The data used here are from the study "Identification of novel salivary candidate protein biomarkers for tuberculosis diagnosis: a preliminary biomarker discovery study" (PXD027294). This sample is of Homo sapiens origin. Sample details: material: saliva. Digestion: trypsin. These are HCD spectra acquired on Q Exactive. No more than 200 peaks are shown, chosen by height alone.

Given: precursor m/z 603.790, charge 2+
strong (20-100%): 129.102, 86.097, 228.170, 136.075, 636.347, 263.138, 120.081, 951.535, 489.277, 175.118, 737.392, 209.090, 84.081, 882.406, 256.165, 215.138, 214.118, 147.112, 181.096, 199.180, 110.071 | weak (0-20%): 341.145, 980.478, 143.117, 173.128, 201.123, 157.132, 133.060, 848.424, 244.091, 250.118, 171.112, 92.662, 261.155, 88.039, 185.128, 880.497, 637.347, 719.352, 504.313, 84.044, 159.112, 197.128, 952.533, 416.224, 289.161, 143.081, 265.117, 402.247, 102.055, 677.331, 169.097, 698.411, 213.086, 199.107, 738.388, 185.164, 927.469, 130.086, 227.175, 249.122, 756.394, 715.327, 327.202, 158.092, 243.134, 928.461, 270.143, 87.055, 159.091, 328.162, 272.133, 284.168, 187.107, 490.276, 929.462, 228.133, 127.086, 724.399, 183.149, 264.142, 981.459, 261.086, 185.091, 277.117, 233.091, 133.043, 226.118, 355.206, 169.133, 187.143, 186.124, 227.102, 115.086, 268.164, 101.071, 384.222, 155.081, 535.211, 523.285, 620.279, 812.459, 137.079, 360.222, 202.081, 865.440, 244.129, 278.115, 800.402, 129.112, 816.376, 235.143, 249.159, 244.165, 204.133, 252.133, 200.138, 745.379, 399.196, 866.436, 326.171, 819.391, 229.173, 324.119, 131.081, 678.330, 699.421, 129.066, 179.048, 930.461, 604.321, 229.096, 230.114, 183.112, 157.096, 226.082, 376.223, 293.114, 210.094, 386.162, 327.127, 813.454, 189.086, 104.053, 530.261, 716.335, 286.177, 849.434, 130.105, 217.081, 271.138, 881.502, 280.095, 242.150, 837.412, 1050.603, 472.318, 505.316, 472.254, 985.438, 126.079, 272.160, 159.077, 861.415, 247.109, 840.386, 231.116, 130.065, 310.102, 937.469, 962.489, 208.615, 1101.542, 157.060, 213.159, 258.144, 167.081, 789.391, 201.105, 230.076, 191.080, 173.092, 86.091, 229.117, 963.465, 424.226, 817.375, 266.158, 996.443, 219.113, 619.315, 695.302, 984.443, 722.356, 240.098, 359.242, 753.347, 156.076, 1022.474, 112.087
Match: EPDQTFSLNR, firm, 99%
Chemical formula: C51H79N15O19; Monoisotopic mass: 1205.5677 Da; Share of listed intensity explained: 25%; Bonds covered: 7 of 9; Order taken from the database: E1-P2, D3-Q4
Ions assigned: 84.044 is imm(E-18) | 86.097 is imm(L/I) | 87.055 is imm(N) | 88.039 is imm(D) | 101.071 is imm(Q) | 102.055 is a_1 | 112.087 is imm(R-17) | 120.081 is imm(F) | 129.112 is imm(R) | 158.092 is y_1-17 | 175.118 is y_1 | 199.107 is a_2 | 209.090 is b_2-18 | 210.094 is b_2-18 M+1 | 227.102 is b_2 | 272.133 is y_2-17 | 289.161 is y_2 | 324.119 is b_3-18 | 341.145 is int. PDQ | 402.247 is y_3 | 424.226 is y_7-18^2 | 472.254 is y_4-17 | 489.277 is y_4 | 490.276 is y_4 M+1 | 530.261 is y_9-18^2 | 619.315 is y_5-17 | 636.347 is y_5 | 637.347 is y_5 M+1 | 737.392 is y_6 | 848.424 is y_7-17 | 849.434 is y_7-17 M+1 | 980.478 is y_8